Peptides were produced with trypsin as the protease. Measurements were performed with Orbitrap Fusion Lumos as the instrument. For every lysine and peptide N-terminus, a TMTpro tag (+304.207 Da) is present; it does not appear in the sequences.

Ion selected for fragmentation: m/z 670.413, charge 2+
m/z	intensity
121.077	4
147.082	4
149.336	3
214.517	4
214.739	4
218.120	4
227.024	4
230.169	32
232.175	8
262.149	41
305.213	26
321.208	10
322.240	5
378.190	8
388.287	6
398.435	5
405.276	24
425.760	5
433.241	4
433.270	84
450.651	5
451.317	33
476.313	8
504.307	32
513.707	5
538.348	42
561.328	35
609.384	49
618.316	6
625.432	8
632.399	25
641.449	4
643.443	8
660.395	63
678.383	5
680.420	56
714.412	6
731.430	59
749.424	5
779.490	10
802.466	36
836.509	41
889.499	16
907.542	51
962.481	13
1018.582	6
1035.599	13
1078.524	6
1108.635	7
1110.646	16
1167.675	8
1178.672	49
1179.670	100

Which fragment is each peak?
451.32: y1 | 538.35: y2 | 609.38: y3 | 680.42: y4 | 779.49: y5 | 836.51: y6 | 907.54: y7 | 433.27: b1 | 504.31: b2 | 561.33: b3 | 660.40: b4 | 731.43: b5 | 802.47: b6 | 889.50: b7 | 405.28: a1 | 476.31: a2 | 632.40: a4 | 305.21: cleaved tag

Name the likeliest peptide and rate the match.
QAGVAASK - almost certain, 99%

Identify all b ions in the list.
b1, b2, b3, b4, b5, b6 and b7.